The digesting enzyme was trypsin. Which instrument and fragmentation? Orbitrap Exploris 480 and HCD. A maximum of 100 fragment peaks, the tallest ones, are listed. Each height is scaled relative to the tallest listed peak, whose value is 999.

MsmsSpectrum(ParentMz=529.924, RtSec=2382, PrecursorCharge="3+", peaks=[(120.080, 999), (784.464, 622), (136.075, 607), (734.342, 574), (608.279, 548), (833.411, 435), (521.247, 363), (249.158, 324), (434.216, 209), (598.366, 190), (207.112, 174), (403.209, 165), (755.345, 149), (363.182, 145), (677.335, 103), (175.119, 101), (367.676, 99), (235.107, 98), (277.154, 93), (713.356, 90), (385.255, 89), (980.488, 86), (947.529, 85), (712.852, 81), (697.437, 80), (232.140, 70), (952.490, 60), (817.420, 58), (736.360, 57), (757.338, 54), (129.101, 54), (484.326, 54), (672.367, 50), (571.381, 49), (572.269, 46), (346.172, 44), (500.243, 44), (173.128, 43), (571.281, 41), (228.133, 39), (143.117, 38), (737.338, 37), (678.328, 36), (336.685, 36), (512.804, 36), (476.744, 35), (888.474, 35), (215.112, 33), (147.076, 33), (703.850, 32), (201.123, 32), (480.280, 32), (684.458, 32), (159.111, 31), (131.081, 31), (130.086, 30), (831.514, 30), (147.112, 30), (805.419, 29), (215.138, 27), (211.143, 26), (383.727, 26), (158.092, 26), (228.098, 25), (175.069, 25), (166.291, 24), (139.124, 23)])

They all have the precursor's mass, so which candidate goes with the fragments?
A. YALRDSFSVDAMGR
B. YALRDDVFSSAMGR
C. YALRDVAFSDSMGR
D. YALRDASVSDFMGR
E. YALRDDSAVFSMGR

It's B: YALRDDVFSSAMGR. b and y ions matched to peaks: 7 for A, 14 for B, 6 for C, 6 for D and 8 for E.

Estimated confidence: confident, 99%
Fragment ions:
120.080  immonium F
136.075  immonium Y
734.342  b6
608.279  y6
833.411  b7
521.247  y5
434.216  y4
207.112  a2
755.345  y7
363.182  y3
677.335  y12++
175.119  y1
367.676  b6++
235.107  b2
713.356  y13++ isotope
980.488  b8
712.852  y13++
232.140  y2
952.490  a8
500.243  internal-LRDD
737.338  y7-H2O
215.112  y2-NH3
147.076  internal-SS-CO
703.850  y13-H2O++
805.419  a7
158.092  y1-NH3
175.069  internal-SS